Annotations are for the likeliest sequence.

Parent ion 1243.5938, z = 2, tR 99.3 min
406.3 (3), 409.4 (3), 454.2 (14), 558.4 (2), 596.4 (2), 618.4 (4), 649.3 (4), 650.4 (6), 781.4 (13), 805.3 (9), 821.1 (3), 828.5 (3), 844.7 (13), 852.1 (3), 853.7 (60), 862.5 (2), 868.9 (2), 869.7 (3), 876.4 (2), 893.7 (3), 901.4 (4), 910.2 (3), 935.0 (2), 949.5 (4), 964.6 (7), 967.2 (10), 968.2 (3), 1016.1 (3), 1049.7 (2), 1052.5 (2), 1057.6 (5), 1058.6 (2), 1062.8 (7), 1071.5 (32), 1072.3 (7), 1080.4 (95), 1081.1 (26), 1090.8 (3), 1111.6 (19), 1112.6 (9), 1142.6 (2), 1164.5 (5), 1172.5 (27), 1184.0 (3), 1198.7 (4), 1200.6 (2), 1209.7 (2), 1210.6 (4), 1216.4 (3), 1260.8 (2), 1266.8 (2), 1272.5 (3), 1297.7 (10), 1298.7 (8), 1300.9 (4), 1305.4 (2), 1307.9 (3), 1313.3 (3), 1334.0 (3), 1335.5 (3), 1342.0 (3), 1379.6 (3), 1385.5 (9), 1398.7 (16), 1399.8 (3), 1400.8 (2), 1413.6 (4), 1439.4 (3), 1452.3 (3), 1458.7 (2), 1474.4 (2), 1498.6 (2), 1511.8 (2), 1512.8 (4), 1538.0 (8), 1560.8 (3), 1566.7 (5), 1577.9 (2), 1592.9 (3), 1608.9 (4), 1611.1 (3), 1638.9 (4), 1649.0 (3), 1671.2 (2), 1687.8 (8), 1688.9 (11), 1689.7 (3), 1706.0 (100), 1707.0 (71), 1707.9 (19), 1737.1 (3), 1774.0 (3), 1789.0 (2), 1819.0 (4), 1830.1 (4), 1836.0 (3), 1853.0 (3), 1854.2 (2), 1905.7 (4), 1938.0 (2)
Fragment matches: y3 (406.3), b6-H2O (650.4), b7 (781.4), y14^2 (805.3), y15-H2O^2 (844.7), y15^2 (853.7), y7-NH3 (876.4), y8 (964.6), y17^2 (967.2), y19-H2O^2 or b10-NH3 (1071.5), y19^2 (1080.4), y9 (1111.6), y9 13C (1112.6), y21^2 (1172.5), b12 (1260.8), y11 (1297.7), y11 13C (1298.7), y12 (1398.7), y12 13C (1399.8), y13 (1511.8), y14 (1608.9), y15-H2O (1687.8), y15-NH3 (1688.9), y15-NH3 13C (1689.7), y15 (1706.0), y15 13C (1707.0), y16 (1819.0), a18 (1938.0)
Possible sequences:
* [Formyl]-DAIPENLPPLTADFAEDKDVC[Carbamidomethyl]K 85%
Chemical formula: C108H168N26O39S | Calculated mass: 2485.1683 Da | Error: +1.9 ppm | Bonds covered: 13 of 21 | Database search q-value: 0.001 | Species: Bos taurus | Order not fixed by the main ion series: A2-I3, P4-E5, A15-D19, V20-K22

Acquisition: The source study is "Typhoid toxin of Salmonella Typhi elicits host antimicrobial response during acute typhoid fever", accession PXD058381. The origin of the sample is Homo sapiens. The sample: material: blood plasma, immunodepleted of 14 abundant proteins. Enzyme: trypsin. Recorded with CID fragmentation (instrument: LTQ Orbitrap Elite). Fragments were measured at unit resolution, so match them within 0.5 m/z.